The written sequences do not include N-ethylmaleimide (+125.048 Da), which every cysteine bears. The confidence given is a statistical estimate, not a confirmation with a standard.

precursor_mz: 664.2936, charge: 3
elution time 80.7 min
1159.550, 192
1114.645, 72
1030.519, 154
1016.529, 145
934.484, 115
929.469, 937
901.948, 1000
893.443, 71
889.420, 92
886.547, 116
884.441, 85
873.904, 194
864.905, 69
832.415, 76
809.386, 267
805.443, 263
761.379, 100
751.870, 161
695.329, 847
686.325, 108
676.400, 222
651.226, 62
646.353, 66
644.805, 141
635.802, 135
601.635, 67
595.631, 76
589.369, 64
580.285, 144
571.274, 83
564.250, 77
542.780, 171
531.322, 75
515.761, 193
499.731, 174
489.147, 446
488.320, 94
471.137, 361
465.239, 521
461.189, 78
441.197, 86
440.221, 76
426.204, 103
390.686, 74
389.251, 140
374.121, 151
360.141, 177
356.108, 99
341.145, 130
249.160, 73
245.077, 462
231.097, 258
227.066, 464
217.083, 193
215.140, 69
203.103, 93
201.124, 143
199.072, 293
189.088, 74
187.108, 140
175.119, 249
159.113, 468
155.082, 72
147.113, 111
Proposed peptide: (+42.01)-SDEDITEETPADDKVER [probable]
Modifications: acetylation on the N-terminus
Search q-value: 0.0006
Protein match: 26S proteasome non-ATPase regulatory subunit 1 (Rpn2, Q9V3P6)
Organism: Drosophila melanogaster
Neutral mass: 1989.859 Da
Stretches of unproven order: S1-D2, K14-E16
Ion assignments:
| m/z | ion |
|---|---|
| 175.119 | y1 |
| 203.103 | TE-CO internal |
| 215.140 | IT internal |
| 217.083 | a2 |
| 227.066 | b2-H2O |
| 231.097 | TE internal |
| 245.077 | b2 |
| 356.108 | b3-H2O |
| 360.141 | TEE internal |
| 374.121 | b3 |
| 461.189 | TEET internal |
| 465.239 | y8²⁺ |
| 471.137 | b4-H2O |
| 489.147 | b4 |
| 515.761 | y9²⁺ |
| 531.322 | y4 |
| 571.274 | y10-H2O²⁺ |
| 580.285 | y10²⁺ |
| 635.802 | y11-H2O²⁺ |
| 644.805 | y11²⁺ |
| 646.353 | y5 |
| 686.325 | y12-H2O²⁺ |
| 695.329 | y12²⁺ |
| 751.870 | y13²⁺ |
| 761.379 | y6 |
| 809.386 | y14²⁺ |
| 832.415 | y7 |
| 864.905 | y15-H2O²⁺ |
| 873.904 | y15²⁺ |
| 929.469 | y8 |
| 1030.519 | y9 |
| 1159.550 | y10 |

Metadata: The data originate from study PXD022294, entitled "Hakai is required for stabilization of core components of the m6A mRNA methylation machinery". This one is from Drosophila melanogaster. Recorded for this sample: strain: S2R+; material: cells; genotype: control knockdown (lacZ dsRNA). Enzyme used for proteolysis: trypsin. Which instrument and fragmentation? Q Exactive Plus and HCD.